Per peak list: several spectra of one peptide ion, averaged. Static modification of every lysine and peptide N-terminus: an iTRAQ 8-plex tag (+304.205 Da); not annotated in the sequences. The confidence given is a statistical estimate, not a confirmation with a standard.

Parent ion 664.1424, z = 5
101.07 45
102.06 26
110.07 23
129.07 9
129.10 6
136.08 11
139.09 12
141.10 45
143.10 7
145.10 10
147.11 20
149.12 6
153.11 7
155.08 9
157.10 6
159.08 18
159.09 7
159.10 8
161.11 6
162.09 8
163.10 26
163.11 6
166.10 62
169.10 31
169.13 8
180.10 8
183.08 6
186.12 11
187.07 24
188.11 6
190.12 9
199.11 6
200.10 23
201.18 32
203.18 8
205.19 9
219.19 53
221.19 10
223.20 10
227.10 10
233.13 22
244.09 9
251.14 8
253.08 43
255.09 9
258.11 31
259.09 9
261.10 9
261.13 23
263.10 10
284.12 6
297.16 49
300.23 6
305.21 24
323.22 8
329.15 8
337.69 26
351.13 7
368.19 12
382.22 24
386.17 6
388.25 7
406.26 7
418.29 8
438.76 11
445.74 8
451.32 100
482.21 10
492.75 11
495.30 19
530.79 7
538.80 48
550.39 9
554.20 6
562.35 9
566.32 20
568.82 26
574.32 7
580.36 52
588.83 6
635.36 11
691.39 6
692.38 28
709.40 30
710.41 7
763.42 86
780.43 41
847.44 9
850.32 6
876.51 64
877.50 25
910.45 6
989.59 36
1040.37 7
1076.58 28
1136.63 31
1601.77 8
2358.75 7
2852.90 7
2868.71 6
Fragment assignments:
mz,ion
451.32,y_1
580.36,y_2
709.40,y_3
780.43,y_4
1076.58,y_7
538.80,y_7(2+)
574.32,y_8(2+)
406.26,b_1
635.36,b_3
692.38,b_4
763.42,b_5
876.51,b_6
989.59,b_7
1136.63,b_8
562.35,y_2-H2O
691.39,y_3-H2O
382.22,y_4-NH3(2+)
445.74,y_5-H2O(2+)
200.10,int GAA
244.09,int ADG
258.11,int AAD
297.16,int PAQ
329.15,int QAE
368.19,int APAQ
101.07,Q immonium
102.06,E immonium
305.21,tag ion
710.41,y_3 13C
877.50,b_6 13C
Match: TQTGALIM(+15.99)IFDSADGAADAAPAQAEEK (confidence 99%)
PTMs: oxidation on M8
Monoisotopic mass: 3315.6754 Da
Share of listed intensity explained: 48%
Bond coverage: 13 of 26
Protein: Dihydrolipoyllysine-residue acetyltransferase component of pyruvate dehydrogenase complex (aceF, P06959)
Taxon: Escherichia coli
Order not shown by the fragments: Q2-T3, I9-A19, P21-Q23

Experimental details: organism=Escherichia coli. Fragmentation method: HCD.